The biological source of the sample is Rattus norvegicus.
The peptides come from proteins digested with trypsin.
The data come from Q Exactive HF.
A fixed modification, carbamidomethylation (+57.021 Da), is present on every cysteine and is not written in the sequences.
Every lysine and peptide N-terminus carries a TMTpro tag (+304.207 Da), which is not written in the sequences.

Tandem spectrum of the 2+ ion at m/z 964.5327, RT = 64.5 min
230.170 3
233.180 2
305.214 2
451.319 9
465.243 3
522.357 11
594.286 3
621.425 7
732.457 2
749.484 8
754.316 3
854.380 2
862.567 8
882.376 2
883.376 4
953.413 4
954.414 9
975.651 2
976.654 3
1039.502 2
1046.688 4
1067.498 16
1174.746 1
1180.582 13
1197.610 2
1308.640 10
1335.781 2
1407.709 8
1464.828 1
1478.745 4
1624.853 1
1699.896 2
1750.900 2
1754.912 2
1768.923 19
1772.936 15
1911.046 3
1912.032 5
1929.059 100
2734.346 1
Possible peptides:
1) CECQALLQVAK 99%
Formula: C70[13C]14H144N18[15N]4O24S2
Theoretical neutral mass: 1927.0516 Da
Mass error: -0.4 ppm
Backbone bonds with an ion: 10 of 10
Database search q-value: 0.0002
Protein's organism: Rattus norvegicus
Observed mass: 1927.051 Da
Fragment annotation: 522.36 [y2], 451.32 [y1], 749.48 [y4], 862.57 [y5], 621.43 [y3], 953.41 [b5], 1046.69 [y7], 594.29 [b2], 754.32 [b3], 465.24 [b1], 305.21 [tag ion], 882.38 [b4], 732.46 [y4-NH3], 975.65 [y6], 854.38 [a4], 1174.75 [y8]